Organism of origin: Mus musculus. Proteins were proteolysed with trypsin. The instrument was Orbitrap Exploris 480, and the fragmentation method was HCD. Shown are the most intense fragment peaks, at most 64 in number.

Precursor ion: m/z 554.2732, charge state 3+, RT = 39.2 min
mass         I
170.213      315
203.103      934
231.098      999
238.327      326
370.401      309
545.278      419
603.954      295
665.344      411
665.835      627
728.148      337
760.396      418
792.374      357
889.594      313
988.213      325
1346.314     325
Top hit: TETPTEELKQNENK
Certainty: possible, 60%
Also possible: none in contention
Peak assignments: b2 at 231.098, a2 at 203.103, y6 at 760.396, y11^2 at 665.344